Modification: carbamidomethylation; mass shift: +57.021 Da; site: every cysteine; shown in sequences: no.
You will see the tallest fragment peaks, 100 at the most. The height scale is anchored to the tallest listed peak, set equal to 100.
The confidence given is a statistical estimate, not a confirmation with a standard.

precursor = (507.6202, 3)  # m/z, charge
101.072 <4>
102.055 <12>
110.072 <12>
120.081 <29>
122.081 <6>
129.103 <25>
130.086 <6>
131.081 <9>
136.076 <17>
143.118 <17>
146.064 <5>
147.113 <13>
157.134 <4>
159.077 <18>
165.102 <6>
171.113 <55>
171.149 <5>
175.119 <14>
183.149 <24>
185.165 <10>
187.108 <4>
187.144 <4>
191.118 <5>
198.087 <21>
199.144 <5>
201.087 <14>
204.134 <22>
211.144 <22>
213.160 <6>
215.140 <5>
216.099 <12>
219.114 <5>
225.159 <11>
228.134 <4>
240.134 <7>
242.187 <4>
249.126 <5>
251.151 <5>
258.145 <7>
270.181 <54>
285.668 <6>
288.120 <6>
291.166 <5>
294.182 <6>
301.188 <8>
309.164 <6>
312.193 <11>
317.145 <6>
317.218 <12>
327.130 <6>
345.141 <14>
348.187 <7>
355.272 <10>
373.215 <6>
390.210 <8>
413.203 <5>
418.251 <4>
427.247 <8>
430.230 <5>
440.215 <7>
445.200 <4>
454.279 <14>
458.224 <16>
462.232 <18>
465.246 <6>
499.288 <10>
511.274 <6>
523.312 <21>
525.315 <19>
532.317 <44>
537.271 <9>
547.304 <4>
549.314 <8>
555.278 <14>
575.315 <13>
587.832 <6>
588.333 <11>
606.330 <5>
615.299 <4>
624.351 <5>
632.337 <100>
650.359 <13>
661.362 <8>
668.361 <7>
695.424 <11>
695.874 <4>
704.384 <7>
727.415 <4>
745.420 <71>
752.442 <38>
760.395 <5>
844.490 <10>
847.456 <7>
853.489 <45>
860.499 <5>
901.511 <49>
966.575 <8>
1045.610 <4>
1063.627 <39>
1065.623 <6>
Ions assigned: y(1) = 147.113; y(2) = 204.134; y(3) = 317.218; y(4) = 454.279; y(5) = 525.315; y(7) = 695.424; y(8) = 752.442; y(9) = 853.489; y(9)(2+) = 427.247; y(10) = 966.575; y(11) = 1063.627; y(11)(2+) = 532.317; y(15)(2+) = 704.384; b(2) = 171.113; b(3) = 258.145; b(5) = 458.224; b(6) = 555.278; b(7) = 668.361; y(1)-18 = 129.103; y(1)-17 = 130.086; y(2)-17 = 187.108; y(11)-18 = 1045.610; y(11)-18(2+) = 523.312; y(12)-18(2+) = 587.832; y(15)-17(2+) = 695.874; b(3)-18 = 240.134; b(5)-18 = 440.215; b(6)-18 = 537.271; a(2) = 143.118; a(5) = 430.230; int(GSA-18) = 198.087; int(GSA) = 216.099; int(GGI) = 228.134; int(SAE) = 288.120; int(PLT-18) = 294.182; int(PLT) = 312.193; int(GSAE) = 345.141; imm E = 102.055; imm H = 110.072
What it could be:
* IGSAEPLTGGIAHLGK | high
Formula: C67H113N19O21; Theoretical neutral mass: 1519.8358 Da; Precursor mass error: +1.9 ppm; Matched intensity: 44%; Backbone bonds with an ion: 13 of 15; Source protein: Periplasmic binding family protein (C7S16_4542, A0AAW9CP59); Residues: 33-48; Organism: Burkholderia thailandensis; Residues the ladder does not order: A4-E5, G10-I11

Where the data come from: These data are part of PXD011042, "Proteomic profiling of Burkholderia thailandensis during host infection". Organisms in this study: Homo sapiens and Burkholderia thailandensis. The study applies BONCAT labelling (azidonorleucine incorporated through an engineered methionyl-tRNA synthetase, then biotin click chemistry and streptavidin enrichment) to Burkholderia thailandensis. It profiles the bacterial proteome during infection of A549 human lung epithelial cells and compares it with bacterial monoculture in LB. Input lysates and enriched eluates were analysed, with three biological replicates per condition for the quantitative comparison. Sample details: extract: total lysate (input); fraction: gel band 10. The enzyme used for digestion was trypsin. Spectrometer: Q Exactive.